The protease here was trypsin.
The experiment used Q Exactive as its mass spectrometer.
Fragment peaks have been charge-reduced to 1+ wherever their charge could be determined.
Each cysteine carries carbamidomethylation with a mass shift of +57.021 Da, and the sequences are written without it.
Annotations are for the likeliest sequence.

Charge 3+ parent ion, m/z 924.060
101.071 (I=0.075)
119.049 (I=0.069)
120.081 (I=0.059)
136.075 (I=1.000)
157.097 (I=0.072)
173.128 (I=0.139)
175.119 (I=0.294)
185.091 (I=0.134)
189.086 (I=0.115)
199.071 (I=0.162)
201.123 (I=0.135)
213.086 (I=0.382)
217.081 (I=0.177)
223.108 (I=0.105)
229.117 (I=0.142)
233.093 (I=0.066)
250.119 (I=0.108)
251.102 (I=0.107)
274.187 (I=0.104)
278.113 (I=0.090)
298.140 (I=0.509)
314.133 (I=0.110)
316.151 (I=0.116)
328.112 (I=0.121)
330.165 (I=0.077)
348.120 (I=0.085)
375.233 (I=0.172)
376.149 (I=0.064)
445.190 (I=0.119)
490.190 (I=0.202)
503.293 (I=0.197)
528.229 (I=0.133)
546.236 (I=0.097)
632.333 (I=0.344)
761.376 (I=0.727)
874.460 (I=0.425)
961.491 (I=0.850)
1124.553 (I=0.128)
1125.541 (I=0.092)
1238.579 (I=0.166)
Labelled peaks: 175.12 -> y1 +R, 274.19 -> y2 +V, 375.23 -> y3 +T, 503.29 -> y4 +Q, 632.33 -> y5 +E, 761.38 -> y6 +E, 874.46 -> y7 +I, 961.49 -> y8 +S, 1124.55 -> y9 +Y, 217.08 -> b2 +DT, 316.15 -> b3 +V, 445.19 -> b4 +E, 546.24 -> b5 +T, 199.07 -> b2-H2O, 298.14 -> b3-H2O, 528.23 -> b5-H2O, 189.09 -> a2, 173.13 -> int(TV-CO), 185.09 -> int(DP-CO), 201.12 -> int(TV), 213.09 -> int(DP), 223.11 -> int(SY-CO), 229.12 -> int(VE), 233.09 -> int(TM), 250.12 -> int(YN-CO), 251.10 -> int(SY), 278.11 -> int(YN), 328.11 -> int(DPD), 330.17 -> int(TVE), 348.12 -> int(TMD), 376.15 -> int(YDP), 490.19 -> int(PDYN), 101.07 -> immonium Q, 136.08 -> immonium Y
ID: DTVETMDSYDPDYNYSIEEQTVR
Estimated confidence: almost certain
Not ruled out: nothing close
Monoisotopic mass: 2769.1600 Da
Intensity explained: 93%
Backbone bonds with an ion: 13 of 22
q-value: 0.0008
Observed mass: 2769.158 Da
Order not fixed by the main ion series: D1-T2, M6-N14